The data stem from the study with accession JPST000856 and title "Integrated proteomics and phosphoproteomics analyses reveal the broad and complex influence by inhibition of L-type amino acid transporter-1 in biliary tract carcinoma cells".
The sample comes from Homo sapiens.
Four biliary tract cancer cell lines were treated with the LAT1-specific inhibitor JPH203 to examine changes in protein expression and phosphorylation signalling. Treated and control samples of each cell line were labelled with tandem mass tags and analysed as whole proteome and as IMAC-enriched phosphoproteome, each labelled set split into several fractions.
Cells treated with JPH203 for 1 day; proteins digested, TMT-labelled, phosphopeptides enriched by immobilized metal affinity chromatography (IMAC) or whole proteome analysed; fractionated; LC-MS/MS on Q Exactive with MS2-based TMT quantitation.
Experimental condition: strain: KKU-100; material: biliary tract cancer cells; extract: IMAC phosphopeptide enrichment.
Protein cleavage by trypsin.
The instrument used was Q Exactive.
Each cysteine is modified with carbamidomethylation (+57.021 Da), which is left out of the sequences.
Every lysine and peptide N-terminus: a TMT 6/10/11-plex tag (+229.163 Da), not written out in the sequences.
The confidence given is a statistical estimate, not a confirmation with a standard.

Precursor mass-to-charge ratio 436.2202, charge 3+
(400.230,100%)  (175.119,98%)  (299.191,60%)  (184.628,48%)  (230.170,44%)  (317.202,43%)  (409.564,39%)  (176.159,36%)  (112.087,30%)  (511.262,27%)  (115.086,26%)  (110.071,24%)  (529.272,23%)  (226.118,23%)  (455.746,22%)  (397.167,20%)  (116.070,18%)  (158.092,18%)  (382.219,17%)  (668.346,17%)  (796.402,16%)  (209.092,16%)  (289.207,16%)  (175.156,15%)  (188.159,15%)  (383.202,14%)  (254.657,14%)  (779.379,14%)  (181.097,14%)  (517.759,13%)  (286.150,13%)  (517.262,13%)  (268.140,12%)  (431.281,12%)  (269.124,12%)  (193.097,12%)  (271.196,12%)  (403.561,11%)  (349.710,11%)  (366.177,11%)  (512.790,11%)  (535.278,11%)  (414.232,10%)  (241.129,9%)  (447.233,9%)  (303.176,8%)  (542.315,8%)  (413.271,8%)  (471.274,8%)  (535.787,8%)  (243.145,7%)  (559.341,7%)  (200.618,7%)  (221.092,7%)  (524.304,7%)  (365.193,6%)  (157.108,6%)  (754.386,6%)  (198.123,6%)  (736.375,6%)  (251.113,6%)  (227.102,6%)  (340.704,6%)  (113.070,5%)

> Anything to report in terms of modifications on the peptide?
Yes; phosphorylation on S1.

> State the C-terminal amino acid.
Arginine, symbol R.

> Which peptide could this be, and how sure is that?
S[Phospho]PQREPQR
ID confidence: secure

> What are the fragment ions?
{"400.230": "y3", "175.119": "y1", "230.170": "tag ion", "112.087": "imm(R-NH3)", "511.262": "y4-H2O", "529.272": "y4", "455.746": "y7^2", "397.167": "b1", "158.092": "y1-NH3", "382.219": "y3-H2O", "668.346": "y5-NH3", "796.402": "y6-NH3", "383.202": "y3-NH3", "286.150": "y2-NH3", "403.561": "parent-H3PO4^3", "447.233": "y7-NH3^2", "303.176": "y2", "200.618": "y3^2", "524.304": "b3-H3PO4", "157.108": "y1-H2O", "736.375": "PQREPQ internal", "340.704": "b4-H3PO4^2"}